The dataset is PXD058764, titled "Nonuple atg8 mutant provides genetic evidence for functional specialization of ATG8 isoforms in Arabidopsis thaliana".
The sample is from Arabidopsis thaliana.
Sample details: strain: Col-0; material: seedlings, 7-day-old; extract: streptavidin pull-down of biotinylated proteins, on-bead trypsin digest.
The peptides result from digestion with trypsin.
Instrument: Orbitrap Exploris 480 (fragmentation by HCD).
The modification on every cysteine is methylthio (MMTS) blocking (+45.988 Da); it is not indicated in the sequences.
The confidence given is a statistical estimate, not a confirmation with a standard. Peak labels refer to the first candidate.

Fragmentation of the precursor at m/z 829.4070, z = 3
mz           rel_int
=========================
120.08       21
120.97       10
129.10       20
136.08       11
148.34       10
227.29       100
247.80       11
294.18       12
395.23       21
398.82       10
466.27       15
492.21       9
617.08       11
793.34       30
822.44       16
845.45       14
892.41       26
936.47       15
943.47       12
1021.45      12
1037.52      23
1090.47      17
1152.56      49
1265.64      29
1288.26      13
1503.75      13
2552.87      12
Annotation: y2 +FK 294.18, y3 +T 395.23, y4 +A 466.27, y7 +QDL 822.44, y8 +N 936.47, y9 +T 1037.52, y10 +D 1152.56, y11 +L 1265.64, b7 793.34, b8 +V 892.41, b9 +E 1021.45, y1-18 129.10, b10-18 1090.47, imm(F) 120.08
What it could be:
1. SKADDEFVESLLDTNQDLATFK | 0.90
Cleavages seen: 11 of 21 | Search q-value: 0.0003 | Precursor neutral mass: 2485.199 Da